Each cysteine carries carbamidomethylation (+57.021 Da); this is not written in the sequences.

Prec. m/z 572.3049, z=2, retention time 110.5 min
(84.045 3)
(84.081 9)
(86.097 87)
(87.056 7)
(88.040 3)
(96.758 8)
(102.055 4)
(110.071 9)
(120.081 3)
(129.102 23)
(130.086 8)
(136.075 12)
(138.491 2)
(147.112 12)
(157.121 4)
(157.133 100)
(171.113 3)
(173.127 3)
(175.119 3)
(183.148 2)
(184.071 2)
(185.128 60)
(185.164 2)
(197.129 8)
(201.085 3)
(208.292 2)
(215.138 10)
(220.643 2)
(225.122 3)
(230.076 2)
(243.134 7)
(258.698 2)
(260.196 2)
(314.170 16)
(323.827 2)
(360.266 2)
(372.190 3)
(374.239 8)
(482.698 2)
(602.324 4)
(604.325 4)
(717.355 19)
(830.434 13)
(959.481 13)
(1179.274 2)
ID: ALELDNNNIK
Assignment confidence: 99%
Not ruled out: none
PTMs: none | Elemental formula: C48H82N14O18 | Bonds covered: 7 of 9 | Protein: peptidylprolyl isomerase (TRIADDRAFT_51478, B3RJB5) | Residues: 338-347 | Precursor neutral mass: 1142.595 Da
Peak annotations:
a2 157.133
L/I immonium 86.097
b2 185.128
y1-H2O 129.102
y6 717.355
b3 314.170
y7 830.434
y8 959.481
y1 147.112
int LE-CO 215.138
K-NH3 immonium 84.081
y1-NH3 130.086
y3 374.239
int LE 243.134
N immonium 87.056
E immonium 102.055
y5 602.324
E-H2O immonium 84.045
D immonium 88.040
int LE-H2O 225.122
y2 260.196
int DN 230.076

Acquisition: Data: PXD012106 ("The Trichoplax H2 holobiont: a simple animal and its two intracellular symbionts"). Source species: Trichoplax sp. H2. Recorded for this sample: material: whole animals. Digestion enzyme: trypsin. The instrument was Q Exactive, and the fragmentation method was HCD.